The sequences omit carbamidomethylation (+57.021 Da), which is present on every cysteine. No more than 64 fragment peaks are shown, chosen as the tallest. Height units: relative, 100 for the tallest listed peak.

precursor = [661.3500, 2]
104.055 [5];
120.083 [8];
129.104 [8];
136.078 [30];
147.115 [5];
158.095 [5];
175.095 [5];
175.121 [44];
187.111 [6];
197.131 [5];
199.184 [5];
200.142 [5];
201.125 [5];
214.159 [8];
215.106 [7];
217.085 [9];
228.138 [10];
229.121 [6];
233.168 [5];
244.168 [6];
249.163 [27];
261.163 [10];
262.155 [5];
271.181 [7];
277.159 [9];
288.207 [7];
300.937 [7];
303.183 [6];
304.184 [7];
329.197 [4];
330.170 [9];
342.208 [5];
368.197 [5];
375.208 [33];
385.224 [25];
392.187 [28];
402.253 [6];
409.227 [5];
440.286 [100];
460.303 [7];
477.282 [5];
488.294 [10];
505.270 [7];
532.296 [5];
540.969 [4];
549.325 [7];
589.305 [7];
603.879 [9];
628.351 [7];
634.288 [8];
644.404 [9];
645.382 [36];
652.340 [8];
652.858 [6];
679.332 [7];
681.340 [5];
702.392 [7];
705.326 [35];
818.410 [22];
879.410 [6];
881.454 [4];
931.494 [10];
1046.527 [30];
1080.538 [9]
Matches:
#1 QITNYLLDRAD | tentative, 60%
Observed mass: 1320.685 Da
Annotation: 589.305 y5; 1080.538 y9; 214.159 a2; 652.340 parent-18^2+; 136.078 imm Y

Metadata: Conditions of this sample: material: bacterial cells; medium: meat simulation medium; time: exponential growth phase. Proteins were subjected to digestion with trypsin. MS/MS on Q Exactive HF-X, fragmentation by HCD.